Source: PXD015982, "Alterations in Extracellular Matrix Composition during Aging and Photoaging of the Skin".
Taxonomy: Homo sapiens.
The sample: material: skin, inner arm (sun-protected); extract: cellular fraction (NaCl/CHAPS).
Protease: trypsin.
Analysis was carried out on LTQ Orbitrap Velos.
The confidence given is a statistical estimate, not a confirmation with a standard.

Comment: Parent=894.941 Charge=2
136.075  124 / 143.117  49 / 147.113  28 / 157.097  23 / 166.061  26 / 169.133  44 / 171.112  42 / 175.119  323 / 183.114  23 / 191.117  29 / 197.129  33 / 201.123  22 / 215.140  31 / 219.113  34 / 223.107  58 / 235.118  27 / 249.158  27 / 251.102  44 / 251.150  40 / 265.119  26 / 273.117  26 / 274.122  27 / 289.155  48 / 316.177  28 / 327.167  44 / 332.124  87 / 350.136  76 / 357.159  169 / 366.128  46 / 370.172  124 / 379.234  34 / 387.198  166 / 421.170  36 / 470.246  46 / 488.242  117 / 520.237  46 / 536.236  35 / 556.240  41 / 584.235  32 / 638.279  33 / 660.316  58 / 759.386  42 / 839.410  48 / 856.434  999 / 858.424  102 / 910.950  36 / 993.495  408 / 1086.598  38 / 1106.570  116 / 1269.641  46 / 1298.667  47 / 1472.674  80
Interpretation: VAFSDYIHPVC[+57.0215]LPDR, almost certain
Mods: carbamidomethylation on C11 | Calculated monoisotopic mass: 1787.8665 Da | Matched intensity: 79% | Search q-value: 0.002 | Precursor neutral mass: 1787.867 Da | Cleavage: one end was not made by the enzyme
Peak identities: 175.119 (y1) | 387.198 (y3) | 660.316 (y5) | 759.386 (y6) | 856.434 (y7) | 993.495 (y8) | 1106.570 (y9) | 1269.641 (y10) | 171.112 (b2) | 520.237 (b5) | 273.117 (y2-NH3) | 370.172 (y3-NH3) | 839.410 (y7-NH3) | 488.242 (y8-H2O^2) | 143.117 (a2) | 169.133 (internal PV-CO) | 191.117 (internal AF-CO) | 197.129 (internal PV) | 219.113 (internal AF) | 235.118 (internal HP) | 251.150 (internal IH) | 274.122 (internal C[+57.0215]L) | 332.124 (internal FSD-H2O) | 350.136 (internal FSD) | 357.159 (internal PVC[+57.0215]) | 366.128 (internal SDY) | 421.170 (internal AFSD) | 470.246 (internal PVC[+57.0215]L) | 136.075 (imm Y)